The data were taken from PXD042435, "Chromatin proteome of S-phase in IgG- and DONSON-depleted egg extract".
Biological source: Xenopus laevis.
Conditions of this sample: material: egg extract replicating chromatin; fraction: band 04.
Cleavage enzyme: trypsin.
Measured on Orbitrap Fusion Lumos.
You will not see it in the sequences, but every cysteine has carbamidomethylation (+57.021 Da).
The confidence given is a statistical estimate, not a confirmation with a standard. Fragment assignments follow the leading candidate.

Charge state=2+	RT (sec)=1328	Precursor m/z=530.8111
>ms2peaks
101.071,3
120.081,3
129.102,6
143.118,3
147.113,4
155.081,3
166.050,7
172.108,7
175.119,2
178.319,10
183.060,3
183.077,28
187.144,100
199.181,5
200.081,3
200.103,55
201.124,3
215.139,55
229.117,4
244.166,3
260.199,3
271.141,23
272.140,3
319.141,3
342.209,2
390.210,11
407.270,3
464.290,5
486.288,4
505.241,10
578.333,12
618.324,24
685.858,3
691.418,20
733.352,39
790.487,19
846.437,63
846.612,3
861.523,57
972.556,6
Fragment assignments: {"y1": 147.11, "y2": 260.20, "y3": 407.27, "y4": 464.29, "y5": 578.33, "y6": 691.42, "y7": 790.49, "y8": 861.52, "b2": 200.10, "b3": 271.14, "y1-H2O": 129.10, "y9-NH3": 972.56, "b2-NH3": 183.08, "a2": 172.11, "NGF internal": 319.14, "Imm-Q": 101.07, "Imm-F": 120.08}
Best match: AQAVLNGFLK - 0.99
Formula: C49H81N13O13; Monoisotopic mass: 1059.6077 Da; Cleavages seen: 8 of 9; Order not shown by the fragments: A1-Q2